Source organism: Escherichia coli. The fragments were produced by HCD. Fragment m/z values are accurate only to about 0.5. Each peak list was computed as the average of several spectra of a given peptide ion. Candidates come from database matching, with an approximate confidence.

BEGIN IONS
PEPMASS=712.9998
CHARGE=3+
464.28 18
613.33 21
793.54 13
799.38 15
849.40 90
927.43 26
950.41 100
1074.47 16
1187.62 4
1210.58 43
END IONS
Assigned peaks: b_8(2+) = 464.28, b_6 = 613.33, b_7 = 799.38, y_6 = 849.40, b_8 = 927.43, y_7 = 950.41, b_9 = 1074.47, b_10 = 1187.62, y_9 = 1210.58
Proposed sequence: M[Oxidation]EPAAPWQFLTGYYQYR
Confidence in the match: 0.90
Also possible: -
Monoisotopic mass: 2135.9775 Da; Matched intensity: 96%; Cleavages seen: 6 of 16; Protein: Phosphoethanolamine transferase EptC (eptC, P0CB39); Protein positions: 190-206; Taxon: Escherichia coli; Order not fixed by the main ion series: M1-P6, G12-R17